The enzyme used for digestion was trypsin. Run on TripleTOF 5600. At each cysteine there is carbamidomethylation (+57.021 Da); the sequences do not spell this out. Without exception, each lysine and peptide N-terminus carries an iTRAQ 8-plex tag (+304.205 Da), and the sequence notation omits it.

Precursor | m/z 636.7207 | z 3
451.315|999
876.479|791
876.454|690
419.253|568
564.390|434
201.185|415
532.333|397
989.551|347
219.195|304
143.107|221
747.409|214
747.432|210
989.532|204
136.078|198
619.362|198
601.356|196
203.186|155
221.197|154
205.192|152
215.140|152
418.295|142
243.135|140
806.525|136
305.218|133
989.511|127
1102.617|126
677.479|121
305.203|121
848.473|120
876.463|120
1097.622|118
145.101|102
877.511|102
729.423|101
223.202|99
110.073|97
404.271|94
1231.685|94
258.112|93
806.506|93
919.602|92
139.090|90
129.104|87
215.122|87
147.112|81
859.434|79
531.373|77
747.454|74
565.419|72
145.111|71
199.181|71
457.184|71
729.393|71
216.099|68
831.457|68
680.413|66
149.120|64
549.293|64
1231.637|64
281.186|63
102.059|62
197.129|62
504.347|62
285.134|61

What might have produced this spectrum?
  NLSQEIIELLK, 0.99

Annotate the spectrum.
451.315 [y1]; 564.390 [y2]; 677.479 [y3]; 806.525 [y4]; 919.602 [y5]; 419.253 [b1]; 532.333 [b2]; 619.362 [b3]; 747.432 [b4]; 876.479 [b5]; 989.551 [b6]; 1102.617 [b7]; 1231.685 [b8]; 680.413 [y9-NH3++]; 601.356 [b3-H2O]; 729.423 [b4-H2O]; 859.434 [b5-NH3]; 504.347 [a2]; 848.473 [a5]; 216.099 [internal SQ]

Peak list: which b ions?
b1, b2, b3, b4, b5, b6, b7 and b8.

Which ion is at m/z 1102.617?
Peak m/z 1102.617 -> b7: the first 7 residues (NLSQEII), charge 1+.

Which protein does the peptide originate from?
UTP20 small subunit processome component (UTP20, A0ABI7Y5Z4), residues 2707 to 2717.

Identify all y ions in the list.
y1, y2, y3, y4 and y5.